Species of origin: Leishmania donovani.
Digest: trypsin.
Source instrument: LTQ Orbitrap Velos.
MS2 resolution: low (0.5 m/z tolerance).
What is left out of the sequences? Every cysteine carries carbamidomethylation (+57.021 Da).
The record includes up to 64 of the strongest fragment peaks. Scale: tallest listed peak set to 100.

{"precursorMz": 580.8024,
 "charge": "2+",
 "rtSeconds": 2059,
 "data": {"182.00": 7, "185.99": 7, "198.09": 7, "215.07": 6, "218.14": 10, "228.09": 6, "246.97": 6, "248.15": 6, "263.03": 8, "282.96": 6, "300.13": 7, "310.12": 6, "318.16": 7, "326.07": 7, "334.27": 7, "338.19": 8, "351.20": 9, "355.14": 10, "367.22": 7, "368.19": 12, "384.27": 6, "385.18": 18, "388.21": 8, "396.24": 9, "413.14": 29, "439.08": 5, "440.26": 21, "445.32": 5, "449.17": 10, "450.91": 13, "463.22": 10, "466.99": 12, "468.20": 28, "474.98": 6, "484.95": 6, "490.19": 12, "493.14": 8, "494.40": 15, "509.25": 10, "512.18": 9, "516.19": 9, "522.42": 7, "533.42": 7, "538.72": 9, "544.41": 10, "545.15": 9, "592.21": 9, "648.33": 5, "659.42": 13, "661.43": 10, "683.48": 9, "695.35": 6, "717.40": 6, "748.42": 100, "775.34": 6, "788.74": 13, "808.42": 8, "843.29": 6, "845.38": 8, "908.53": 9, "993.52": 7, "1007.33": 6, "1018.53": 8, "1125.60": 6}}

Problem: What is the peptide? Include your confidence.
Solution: ANNISTDGAVAK
Probability: 99%

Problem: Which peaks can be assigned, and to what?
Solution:
185.99 → b(2)+
218.14 → y(2)+
385.18 → a(4)+
388.21 → y(4)+
396.24 → b(4)-NH3+
413.14 → b(4)+
445.32 → y(5)+
661.43 → y(7)+
748.42 → y(8)+

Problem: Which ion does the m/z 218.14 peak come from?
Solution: The peak at m/z 218.14 is assigned to y(2)+, which represents the last 2 residues (AK), charge 1+.